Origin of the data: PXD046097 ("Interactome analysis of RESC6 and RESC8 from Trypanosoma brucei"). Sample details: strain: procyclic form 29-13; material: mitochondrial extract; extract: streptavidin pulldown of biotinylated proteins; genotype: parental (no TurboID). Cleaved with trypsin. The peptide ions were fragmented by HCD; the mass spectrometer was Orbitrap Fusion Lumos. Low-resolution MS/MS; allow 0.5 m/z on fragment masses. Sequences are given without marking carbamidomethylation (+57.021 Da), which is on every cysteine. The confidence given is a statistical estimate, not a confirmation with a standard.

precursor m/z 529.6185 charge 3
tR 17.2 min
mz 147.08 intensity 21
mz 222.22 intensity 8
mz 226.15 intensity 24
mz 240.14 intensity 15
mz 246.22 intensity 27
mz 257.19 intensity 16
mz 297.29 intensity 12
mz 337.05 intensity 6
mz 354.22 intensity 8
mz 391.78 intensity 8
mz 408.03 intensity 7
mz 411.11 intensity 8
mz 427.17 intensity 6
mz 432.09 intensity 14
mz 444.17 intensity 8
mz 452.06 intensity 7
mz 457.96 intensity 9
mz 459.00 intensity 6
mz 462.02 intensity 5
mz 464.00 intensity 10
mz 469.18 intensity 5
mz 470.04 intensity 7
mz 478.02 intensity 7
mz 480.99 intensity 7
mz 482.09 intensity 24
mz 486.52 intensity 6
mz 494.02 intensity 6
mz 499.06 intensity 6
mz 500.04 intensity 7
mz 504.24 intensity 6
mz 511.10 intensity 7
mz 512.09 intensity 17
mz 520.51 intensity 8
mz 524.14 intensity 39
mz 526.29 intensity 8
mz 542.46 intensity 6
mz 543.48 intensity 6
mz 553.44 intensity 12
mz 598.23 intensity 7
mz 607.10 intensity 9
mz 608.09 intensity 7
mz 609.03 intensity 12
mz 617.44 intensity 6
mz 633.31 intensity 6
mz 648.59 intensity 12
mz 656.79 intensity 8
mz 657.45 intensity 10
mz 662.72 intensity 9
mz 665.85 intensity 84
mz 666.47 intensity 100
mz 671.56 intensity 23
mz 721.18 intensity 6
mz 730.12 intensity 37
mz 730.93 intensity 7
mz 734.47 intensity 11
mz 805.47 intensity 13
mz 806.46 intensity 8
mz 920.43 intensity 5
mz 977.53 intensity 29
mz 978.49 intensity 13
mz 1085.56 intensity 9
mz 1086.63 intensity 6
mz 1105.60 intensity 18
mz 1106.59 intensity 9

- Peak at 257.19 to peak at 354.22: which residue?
  The peaks are 97.03 apart, matching proline (P) with residue mass 97.05.

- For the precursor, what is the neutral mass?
  1585.834 Da. Working: subtract the proton mass 1.00728 from the m/z, then multiply by 3.

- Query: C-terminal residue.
  Lysine, i.e. K.

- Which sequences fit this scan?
  KKPQKGDATEEEVK (confidence 0.99)

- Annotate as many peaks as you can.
  y1 = 147.08, y2 = 246.22, y4 = 504.24, y5 = 633.31, y6 = 734.47, y7 = 805.47, y8 = 920.43, y9 = 977.53, y10 = 1105.60, y10^2 = 553.44, y11^2 = 617.44, y12^2 = 665.85, y13^2 = 730.12, b2 = 257.19, b3 = 354.22, b7^2 = 391.78, b9^2 = 478.02, b10^2 = 542.46, b11^2 = 607.10, b12^2 = 671.56, b2-17 = 240.14, b12-18^2 or b12-17^2 = 662.72, y7 M+1 = 806.46, y9 M+1 = 978.49, y10 M+1 = 1106.59

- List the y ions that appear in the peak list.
  y1, y2, y4, y5, y6, y7, y8, y9, y10, y11, y12 and y13.

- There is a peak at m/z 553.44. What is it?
  At m/z 553.44 the ion is y10^2, which denotes the last 10 residues (KGDATEEEVK), charge 2+.